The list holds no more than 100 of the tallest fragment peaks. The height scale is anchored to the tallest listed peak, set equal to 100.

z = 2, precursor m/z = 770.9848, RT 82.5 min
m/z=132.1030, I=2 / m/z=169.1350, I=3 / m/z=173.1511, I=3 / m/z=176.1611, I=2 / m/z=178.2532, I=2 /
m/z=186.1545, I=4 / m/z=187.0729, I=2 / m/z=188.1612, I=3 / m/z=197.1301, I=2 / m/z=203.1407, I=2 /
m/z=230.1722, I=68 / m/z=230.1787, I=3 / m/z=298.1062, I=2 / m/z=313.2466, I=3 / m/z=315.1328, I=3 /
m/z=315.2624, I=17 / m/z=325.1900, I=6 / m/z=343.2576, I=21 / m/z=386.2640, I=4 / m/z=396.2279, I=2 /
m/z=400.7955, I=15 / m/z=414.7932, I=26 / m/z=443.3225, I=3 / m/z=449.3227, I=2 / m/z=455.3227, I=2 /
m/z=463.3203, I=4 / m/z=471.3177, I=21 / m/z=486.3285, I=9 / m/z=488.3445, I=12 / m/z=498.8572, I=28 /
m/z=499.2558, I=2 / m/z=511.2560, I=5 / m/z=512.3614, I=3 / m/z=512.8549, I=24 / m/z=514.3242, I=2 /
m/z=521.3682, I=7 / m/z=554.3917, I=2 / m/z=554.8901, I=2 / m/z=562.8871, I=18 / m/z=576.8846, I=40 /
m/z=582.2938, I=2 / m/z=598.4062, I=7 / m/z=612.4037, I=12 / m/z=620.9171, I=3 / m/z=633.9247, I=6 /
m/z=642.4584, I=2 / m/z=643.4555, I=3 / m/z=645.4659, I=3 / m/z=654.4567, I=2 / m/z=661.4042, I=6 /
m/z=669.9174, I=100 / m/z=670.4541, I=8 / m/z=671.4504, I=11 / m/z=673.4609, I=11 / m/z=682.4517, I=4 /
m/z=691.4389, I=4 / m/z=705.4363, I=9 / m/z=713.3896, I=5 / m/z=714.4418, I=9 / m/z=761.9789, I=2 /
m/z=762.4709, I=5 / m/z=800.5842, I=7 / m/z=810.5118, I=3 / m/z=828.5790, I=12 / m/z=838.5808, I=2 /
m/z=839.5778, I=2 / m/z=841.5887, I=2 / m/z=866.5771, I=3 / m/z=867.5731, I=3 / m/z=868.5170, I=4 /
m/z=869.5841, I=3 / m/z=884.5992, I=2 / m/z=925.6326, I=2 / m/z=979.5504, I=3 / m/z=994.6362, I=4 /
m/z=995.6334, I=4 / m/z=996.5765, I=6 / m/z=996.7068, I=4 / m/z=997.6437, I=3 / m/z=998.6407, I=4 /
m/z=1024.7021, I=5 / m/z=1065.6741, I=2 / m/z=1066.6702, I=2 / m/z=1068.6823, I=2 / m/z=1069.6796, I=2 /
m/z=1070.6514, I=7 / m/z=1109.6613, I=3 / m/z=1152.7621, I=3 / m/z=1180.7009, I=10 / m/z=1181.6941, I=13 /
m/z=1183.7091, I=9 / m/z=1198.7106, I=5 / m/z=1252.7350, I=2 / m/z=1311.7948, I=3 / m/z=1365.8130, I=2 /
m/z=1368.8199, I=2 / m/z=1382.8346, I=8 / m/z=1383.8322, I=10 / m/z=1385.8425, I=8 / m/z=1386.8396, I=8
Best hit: (+229.16)-IQK(+229.16)PVQADAL, probability 99%
Elemental formula: C64[13C]8H123N15[15N]2O19; Monoisotopic mass: 1539.9390 Da; Mass error: +10.4 ppm; Explained intensity: 58%; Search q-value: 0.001; Protein: Putative cell wall binding repeat 2-containing protein (Dhaf_4483, B8FWI6); Residues: 722-731; Order not shown by the fragments: none
Matched peaks:
- y1, 132.1030
- PV-CO internal, 169.1350
- AD internal, 187.0729
- PV internal, 197.1301
- y2, 203.1407
- tag ion, 230.1722
- QAD internal, 315.1328
- a1, 315.2624
- PVQ internal, 325.1900
- b1, 343.2576
- PVQA internal, 396.2279
- a2, 443.3225
- K(+229.16)P internal, 455.3227
- b2, 471.3177
- QK(+229.16) internal, 486.3285
- y5-H2O, 499.2558
- PVQAD internal, 511.2560
- b5^2, 512.8549
- K(+229.16)PV internal, 554.3917
- b6^2, 576.8846
- PVQADA internal, 582.2938
- b7^2, 612.4037
- b8-NH3^2, 661.4042
- b8^2, 669.9174
- QK(+229.16)PV internal, 682.4517
- b9^2, 705.4363
- y7, 713.3896
- precursor-H2O^2, 761.9789
- precursor-NH3^2, 762.4709
- a3, 800.5842
- b3, 828.5790
- b4, 925.6326
- a5, 996.7068
- b5, 1024.7021
- y8, 1070.6514
- b6, 1152.7621
- y9-H2O, 1180.7009
- y9-NH3, 1181.6941
- y9, 1198.7106

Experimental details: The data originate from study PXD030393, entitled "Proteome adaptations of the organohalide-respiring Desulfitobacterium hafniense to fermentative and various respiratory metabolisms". organism=Desulfitobacterium hafniense DCB-2. Conditions of this sample: strain: DCB-2; material: cells; extract: OFF-Gel peptide fraction; fraction: 06. Proteins were subjected to digestion with trypsin. MS/MS on Orbitrap Fusion Lumos, fragmentation by HCD.